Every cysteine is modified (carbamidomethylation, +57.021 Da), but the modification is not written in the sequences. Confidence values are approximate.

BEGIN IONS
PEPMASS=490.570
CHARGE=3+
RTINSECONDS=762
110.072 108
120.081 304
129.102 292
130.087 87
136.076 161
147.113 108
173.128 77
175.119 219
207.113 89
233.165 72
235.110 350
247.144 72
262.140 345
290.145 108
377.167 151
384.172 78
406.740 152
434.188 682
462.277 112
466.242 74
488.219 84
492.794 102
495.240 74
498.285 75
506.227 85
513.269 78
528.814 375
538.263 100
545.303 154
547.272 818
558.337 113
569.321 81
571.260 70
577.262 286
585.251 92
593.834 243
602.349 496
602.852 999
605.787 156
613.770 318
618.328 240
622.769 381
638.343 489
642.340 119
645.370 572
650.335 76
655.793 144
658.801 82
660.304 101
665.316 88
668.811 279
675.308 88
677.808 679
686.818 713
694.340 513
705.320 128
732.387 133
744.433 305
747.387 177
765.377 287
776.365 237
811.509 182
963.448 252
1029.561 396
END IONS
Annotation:
mz,ion
147.11,y1
262.14,y2
377.17,y3
434.19,y4
547.27,y5
694.34,y6
765.38,y7
506.23,b4
577.26,b5
705.32,b6
776.37,b7
129.10,y1-H2O
130.09,y1-NH3
488.22,b4-H2O
513.27,b5-CH4SO
538.26,b10-H2O(2+)
120.08,imm F
Proposed sequence: M[Oxidation]KETAQAFIGN[Deamidated]DK, confident
Modifications: oxidation on M1 and deamidation on N11
Molecular formula: C62H100N16O23S
Monoisotopic mass: 1468.6868 Da
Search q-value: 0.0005
Observed mass: 1468.688 Da
Residues the ladder does not order: M1-T4

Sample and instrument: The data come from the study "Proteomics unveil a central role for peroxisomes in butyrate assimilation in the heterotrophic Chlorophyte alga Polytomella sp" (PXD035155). The sample is from Polytomella sp. SAG 198.80. The sample: strain: SAG 198.80; material: cells; medium: HBP medium with butyrate (1 gC/L); time: exponential growth phase. The enzyme used for digestion was trypsin. Source instrument: Q Exactive HF.